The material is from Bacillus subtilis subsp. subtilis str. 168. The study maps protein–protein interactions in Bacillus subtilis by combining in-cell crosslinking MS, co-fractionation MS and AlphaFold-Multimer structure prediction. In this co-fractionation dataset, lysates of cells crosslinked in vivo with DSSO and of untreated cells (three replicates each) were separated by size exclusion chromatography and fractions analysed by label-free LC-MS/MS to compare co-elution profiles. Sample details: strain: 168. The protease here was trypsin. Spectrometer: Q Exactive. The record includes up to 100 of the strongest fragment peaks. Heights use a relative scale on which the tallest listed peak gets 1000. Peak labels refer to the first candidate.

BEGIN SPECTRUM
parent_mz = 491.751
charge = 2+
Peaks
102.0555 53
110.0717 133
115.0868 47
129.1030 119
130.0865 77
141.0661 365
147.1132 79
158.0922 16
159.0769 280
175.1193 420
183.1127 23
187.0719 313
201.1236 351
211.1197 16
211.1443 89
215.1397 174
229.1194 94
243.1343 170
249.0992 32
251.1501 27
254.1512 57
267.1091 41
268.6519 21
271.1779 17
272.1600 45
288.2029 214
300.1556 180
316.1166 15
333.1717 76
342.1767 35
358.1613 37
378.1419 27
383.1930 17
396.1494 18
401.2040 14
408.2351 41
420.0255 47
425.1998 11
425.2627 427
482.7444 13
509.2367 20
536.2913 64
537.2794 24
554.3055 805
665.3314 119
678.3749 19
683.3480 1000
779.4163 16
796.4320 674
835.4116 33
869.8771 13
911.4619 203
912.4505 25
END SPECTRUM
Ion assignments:
| m/z | ion |
|---|---|
| 175.1193 | y1 |
| 288.2029 | y2 |
| 425.2627 | y3 |
| 554.3055 | y4 |
| 683.3480 | y5 |
| 342.1767 | y5++ |
| 796.4320 | y6 |
| 911.4619 | y7 |
| 187.0719 | b2 |
| 300.1556 | b3 |
| 158.0922 | y1-NH3 |
| 271.1779 | y2-NH3 |
| 408.2351 | y3-NH3 |
| 536.2913 | y4-H2O |
| 537.2794 | y4-NH3 |
| 268.6519 | y4-H2O++ |
| 665.3314 | y5-H2O |
| 333.1717 | y5-H2O++ |
| 159.0769 | a2 |
| 272.1600 | a3 |
| 482.7444 | parent-H2O++ |
| 201.1236 | int(DL-CO) |
| 215.1397 | int(LE-CO) |
| 229.1194 | int(DL) |
| 243.1343 | int(LE) |
| 249.0992 | int(EH-H2O) |
| 251.1501 | int(HL) |
| 267.1091 | int(EH) |
| 358.1613 | int(DLE) |
| 378.1419 | int(EEH-H2O) |
| 396.1494 | int(EEH) |
| 509.2367 | int(LEEH) |
| 102.0555 | imm E |
| 110.0717 | imm H |
Top candidate: ADLEEHLR (confident)
Calculated mass: 981.4880 Da
Share of listed intensity explained: 85%
Bonds covered: 7 of 7
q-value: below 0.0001
From protein: Threonine--tRNA ligase 1 (thrS, P18255)
Neutral mass: 981.487 Da
Order taken from the database: none